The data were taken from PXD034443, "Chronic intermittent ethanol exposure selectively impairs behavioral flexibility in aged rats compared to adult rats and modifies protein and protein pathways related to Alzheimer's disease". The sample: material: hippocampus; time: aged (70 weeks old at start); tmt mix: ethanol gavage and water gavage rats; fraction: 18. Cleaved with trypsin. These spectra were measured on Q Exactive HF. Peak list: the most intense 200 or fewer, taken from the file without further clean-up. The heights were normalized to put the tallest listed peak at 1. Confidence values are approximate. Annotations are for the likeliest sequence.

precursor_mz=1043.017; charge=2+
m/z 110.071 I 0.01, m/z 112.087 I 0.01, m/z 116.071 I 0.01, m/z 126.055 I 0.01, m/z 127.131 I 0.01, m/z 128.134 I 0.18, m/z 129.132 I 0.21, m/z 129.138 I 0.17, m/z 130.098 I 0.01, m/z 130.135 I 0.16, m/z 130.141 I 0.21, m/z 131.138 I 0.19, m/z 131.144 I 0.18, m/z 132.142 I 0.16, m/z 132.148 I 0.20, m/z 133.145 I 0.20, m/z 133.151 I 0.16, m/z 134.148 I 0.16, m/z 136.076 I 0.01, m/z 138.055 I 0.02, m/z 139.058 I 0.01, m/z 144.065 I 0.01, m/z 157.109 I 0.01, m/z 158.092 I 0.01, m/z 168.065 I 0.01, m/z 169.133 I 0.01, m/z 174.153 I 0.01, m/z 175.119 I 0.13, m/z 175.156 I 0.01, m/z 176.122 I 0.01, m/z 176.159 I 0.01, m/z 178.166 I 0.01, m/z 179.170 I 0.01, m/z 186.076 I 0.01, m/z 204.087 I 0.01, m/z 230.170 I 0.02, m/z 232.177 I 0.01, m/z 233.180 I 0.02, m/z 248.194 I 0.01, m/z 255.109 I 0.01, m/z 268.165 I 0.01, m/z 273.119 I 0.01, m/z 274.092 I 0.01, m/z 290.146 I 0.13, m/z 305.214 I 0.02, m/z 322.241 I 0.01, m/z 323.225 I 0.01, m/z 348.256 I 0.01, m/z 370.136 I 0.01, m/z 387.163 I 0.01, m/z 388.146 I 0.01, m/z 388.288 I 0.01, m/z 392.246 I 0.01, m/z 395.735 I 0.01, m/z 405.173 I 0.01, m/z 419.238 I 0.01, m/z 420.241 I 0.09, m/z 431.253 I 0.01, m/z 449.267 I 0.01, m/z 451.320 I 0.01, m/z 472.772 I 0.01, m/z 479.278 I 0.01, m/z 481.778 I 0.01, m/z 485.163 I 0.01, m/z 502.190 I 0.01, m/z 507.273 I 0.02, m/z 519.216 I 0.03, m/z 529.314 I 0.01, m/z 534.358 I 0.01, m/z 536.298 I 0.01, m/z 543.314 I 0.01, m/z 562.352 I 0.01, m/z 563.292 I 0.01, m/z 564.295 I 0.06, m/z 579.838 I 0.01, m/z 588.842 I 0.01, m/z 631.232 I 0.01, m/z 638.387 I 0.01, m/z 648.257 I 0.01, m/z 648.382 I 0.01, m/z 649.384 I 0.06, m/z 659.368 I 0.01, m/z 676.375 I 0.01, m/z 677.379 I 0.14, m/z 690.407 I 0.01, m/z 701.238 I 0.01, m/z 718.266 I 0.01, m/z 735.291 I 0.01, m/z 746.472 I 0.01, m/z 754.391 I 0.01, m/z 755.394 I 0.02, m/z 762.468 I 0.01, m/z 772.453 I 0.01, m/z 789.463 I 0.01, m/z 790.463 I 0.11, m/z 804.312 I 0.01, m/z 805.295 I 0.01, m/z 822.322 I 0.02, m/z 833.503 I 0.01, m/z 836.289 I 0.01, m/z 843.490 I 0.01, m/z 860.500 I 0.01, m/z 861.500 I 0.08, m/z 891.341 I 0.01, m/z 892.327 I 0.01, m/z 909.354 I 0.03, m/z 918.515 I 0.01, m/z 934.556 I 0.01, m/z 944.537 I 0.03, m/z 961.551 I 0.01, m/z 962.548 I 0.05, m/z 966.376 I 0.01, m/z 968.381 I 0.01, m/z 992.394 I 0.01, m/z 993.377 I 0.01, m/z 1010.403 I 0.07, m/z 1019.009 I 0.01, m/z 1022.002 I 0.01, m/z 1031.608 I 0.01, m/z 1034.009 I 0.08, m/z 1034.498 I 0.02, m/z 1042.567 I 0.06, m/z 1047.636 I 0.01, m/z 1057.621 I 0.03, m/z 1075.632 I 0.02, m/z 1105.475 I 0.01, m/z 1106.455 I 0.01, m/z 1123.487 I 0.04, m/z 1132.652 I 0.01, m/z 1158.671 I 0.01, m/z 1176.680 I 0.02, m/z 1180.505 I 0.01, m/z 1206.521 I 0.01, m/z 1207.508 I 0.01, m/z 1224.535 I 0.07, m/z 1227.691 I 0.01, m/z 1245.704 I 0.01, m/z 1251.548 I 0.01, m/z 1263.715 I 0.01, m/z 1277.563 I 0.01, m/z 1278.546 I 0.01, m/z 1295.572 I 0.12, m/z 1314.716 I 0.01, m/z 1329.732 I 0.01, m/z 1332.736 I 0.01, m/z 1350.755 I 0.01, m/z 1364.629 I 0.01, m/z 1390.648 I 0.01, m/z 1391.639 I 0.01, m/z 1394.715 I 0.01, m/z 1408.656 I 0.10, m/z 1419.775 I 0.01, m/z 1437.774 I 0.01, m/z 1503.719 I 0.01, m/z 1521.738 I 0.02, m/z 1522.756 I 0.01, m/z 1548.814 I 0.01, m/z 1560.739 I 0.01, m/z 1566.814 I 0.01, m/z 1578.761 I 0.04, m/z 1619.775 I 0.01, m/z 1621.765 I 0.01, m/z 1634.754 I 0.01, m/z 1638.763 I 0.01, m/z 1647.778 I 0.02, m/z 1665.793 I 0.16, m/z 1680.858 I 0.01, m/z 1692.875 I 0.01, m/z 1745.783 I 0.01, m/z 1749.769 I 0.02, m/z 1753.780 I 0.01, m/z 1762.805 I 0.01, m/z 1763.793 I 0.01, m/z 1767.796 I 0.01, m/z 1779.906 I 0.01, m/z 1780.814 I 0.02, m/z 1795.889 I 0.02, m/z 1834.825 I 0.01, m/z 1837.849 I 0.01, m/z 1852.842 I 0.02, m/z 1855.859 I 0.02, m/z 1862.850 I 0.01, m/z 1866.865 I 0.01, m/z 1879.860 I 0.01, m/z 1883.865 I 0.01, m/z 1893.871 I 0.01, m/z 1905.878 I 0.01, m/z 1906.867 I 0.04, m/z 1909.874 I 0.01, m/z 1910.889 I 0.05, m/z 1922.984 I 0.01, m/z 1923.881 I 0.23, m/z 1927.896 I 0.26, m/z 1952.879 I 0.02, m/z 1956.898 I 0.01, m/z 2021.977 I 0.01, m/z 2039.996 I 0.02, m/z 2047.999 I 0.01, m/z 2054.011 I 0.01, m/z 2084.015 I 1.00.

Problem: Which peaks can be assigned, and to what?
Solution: 175.119 -> y1 +R | 290.146 -> y2 +D | 405.173 -> y3 +D | 519.216 -> y4 +N | 648.257 -> y5 +E | 735.291 -> y6 +S | 822.322 -> y7 +S | 909.354 -> y8 +S | 1010.403 -> y9 +T | 1123.487 -> y10 +I | 1224.535 -> y11 +T | 1295.572 -> y12 +A | 1408.656 -> y13 +I | 1521.738 -> y14 +I | 1578.761 -> y15 +G | 1665.793 -> y16 +S | 420.241 -> b1 +[+304.2071]-D | 507.273 -> b2 +S | 564.295 -> b3 +G | 677.379 -> b4 +I | 790.463 -> b5 +I | 861.500 -> b6 +A | 962.548 -> b7 +T | 1075.632 -> b8 +I | 1176.680 -> b9 +T | 1263.715 -> b10 +S | 1350.755 -> b11 +S | 1437.774 -> b12 +S | 1566.814 -> b13 +E | 1680.858 -> b14 +N | 1795.889 -> b15 +D | 157.109 -> y1-H2O | 158.092 -> y1-NH3 | 273.119 -> y2-NH3 | 387.163 -> y3-H2O | 388.146 -> y3-NH3 | 502.190 -> y4-NH3 | 631.232 -> y5-NH3 | 718.266 -> y6-NH3 | 804.312 -> y7-H2O | 805.295 -> y7-NH3 | 891.341 -> y8-H2O | 892.327 -> y8-NH3 | 992.394 -> y9-H2O | 993.377 -> y9-NH3 | 1105.475 -> y10-H2O | 1106.455 -> y10-NH3 | 1206.521 -> y11-H2O | 1207.508 -> y11-NH3 | 1277.563 -> y12-H2O | 1278.546 -> y12-NH3 | 1390.648 -> y13-H2O | 1503.719 -> y14-H2O | 1560.739 -> y15-H2O | 1647.778 -> y16-H2O | 659.368 -> b4-H2O | 772.453 -> b5-H2O | 843.490 -> b6-H2O | 944.537 -> b7-H2O | 1057.621 -> b8-H2O | 1158.671 -> b9-H2O | 1245.704 -> b10-H2O | 1332.736 -> b11-H2O | 1419.775 -> b12-H2O | 1548.814 -> b13-H2O | 392.246 -> a1 | 479.278 -> a2 | 536.298 -> a3 | 649.384 -> a4 | 762.468 -> a5 | 833.503 -> a6 | 934.556 -> a7 | 1047.636 -> a8 | 1034.009 -> p-H2O++ | 112.087 -> immonium R-NH3 | 305.214 -> cleaved tag | 127.131 -> reporter ion | 128.134 -> reporter ion | 129.132 -> reporter ion | 129.138 -> reporter ion | 130.135 -> reporter ion | 130.141 -> reporter ion | 131.138 -> reporter ion | 131.144 -> reporter ion | 132.142 -> reporter ion | 132.148 -> reporter ion | 133.145 -> reporter ion | 133.151 -> reporter ion | 134.148 -> reporter ion | 176.122 -> y1 isotope

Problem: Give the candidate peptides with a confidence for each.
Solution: [+304.2071]-DSGIIATITSSSENDDR (prob. 99%)